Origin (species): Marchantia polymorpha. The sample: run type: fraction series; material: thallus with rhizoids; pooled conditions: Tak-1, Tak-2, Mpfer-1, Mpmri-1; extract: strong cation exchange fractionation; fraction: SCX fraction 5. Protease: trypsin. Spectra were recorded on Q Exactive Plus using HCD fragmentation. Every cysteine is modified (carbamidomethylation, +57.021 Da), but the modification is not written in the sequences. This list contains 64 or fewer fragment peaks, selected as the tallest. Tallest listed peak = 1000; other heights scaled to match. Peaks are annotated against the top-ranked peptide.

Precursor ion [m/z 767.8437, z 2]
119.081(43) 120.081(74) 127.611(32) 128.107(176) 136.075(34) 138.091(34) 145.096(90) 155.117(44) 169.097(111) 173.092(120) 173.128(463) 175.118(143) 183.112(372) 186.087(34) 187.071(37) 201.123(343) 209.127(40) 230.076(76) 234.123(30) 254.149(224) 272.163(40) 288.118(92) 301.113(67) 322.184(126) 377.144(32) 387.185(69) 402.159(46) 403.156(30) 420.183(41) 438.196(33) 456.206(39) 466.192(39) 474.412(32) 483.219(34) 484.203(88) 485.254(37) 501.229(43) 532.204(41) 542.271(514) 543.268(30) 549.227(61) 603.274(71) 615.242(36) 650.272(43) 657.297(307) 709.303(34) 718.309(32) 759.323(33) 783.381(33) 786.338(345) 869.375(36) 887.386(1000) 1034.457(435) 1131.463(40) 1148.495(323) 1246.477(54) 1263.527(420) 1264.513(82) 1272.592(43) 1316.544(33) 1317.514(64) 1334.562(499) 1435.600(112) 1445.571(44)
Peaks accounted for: 175.12 [y1+] | 322.18 [y2+] | 485.25 [y3+] | 542.27 [y4+] | 657.30 [y5+] | 786.34 [y6+] | 887.39 [y7+] | 1034.46 [y8+] | 1148.50 [y9+] | 1263.53 [y10+] | 1334.56 [y11+] | 1435.60 [y12+] | 718.31 [y12++] | 201.12 [b2+] | 272.16 [b3+] | 387.19 [b4+] | 501.23 [b5+] | 869.38 [y7-H2O+] | 1131.46 [y9-NH3+] | 1316.54 [y11-H2O+] | 709.30 [y12-H2O++] | 183.11 [b2-H2O+] | 254.15 [b3-H2O+] | 483.22 [b5-H2O+] | 484.20 [b5-NH3+] | 173.13 [a2+] | 759.32 [precursor-NH3++] | 145.10 [int(TA-CO)] | 173.09 [int(TA)] | 187.07 [int(AD)] | 230.08 [int(DN)] | 288.12 [int(TAD)] | 301.11 [int(ADN)] | 377.14 [int(DNF)] | 402.16 [int(TADN)] | 120.08 [immonium F] | 136.08 [immonium Y]
Best candidate: VTADNFTEDGYFR - almost certain, 99%
Precursor mass error: -0.5 ppm
Cleavages seen: 12 of 12
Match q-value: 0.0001